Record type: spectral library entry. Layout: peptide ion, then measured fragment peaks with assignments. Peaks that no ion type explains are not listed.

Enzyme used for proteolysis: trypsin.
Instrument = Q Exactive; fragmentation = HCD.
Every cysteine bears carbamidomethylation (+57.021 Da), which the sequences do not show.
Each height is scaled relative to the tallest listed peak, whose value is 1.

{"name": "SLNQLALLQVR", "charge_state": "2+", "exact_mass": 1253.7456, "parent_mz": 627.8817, "mass": [158.091,173.128,175.119,183.112,185.128,200.138,201.123,228.134,242.149,243.108,257.159,274.187,297.155,315.166,356.190,385.222,402.245,425.212,426.198,443.224,515.329,556.307,609.336,682.429,699.450,812.533,923.569,940.589,1037.598,1054.632], "int": [0.03,0.51,0.19,0.02,0.03,0.03,0.21,0.04,0.06,0.36,0.04,0.08,0.02,0.08,0.11,0.03,0.17,0.03,0.03,0.06,0.30,0.04,0.02,0.04,1.00,0.54,0.05,0.17,0.05,0.18], "annotation": ["y1-NH3","a2","y1","b2-H2O","int(LA)","int(LN-CO)","b2","int(LN)","int(QL)","int(NQ)","y2-NH3","y2","b3-H2O","b3","int(LNQ)","y3-NH3","y3","b4-H2O","b4-NH3","b4","y4","b5","b6-H2O","y6-NH3","y6","y7","y8-NH3","y8","y9-NH3","y9"]}
Confidence: 90%
Close rivals: SLNQIALLQVR 10%

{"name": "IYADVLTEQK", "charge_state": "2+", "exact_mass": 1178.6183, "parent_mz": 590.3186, "mass": [129.102,130.087,136.076,147.112,187.145,197.128,207.112,215.139,231.097,235.108,240.099,249.159,257.159,258.109,258.145,275.171,277.154,286.139,348.192,350.134,359.156,386.202,399.222,404.216,449.205,463.219,505.261,600.332,618.344,717.414,832.439,903.477,1066.539], "int": [0.09,0.05,1.00,0.08,0.03,0.02,0.05,0.03,0.05,0.03,0.02,0.84,0.07,0.03,0.14,0.14,0.26,0.13,0.02,0.09,0.03,0.10,0.05,0.07,0.03,0.04,0.22,0.03,0.18,0.13,0.15,0.49,0.16], "annotation": ["y1-H2O","y1-NH3","Imm-Y","y1","int(LT-CO)","int(LT-H2O)","int(YA-CO)","int(LT)","int(TE)","int(YA)","int(EQ-H2O)","a2","y2-H2O","int(EQ)","y2-NH3","y2","b2","int(ADV)","b3","int(YAD)","int(TEQ)","y3-H2O","int(ADVL)","y3","int(YADV)","b4","y4","y5-H2O","y5","y6","y7","y8","y9"]}
Confidence: 99%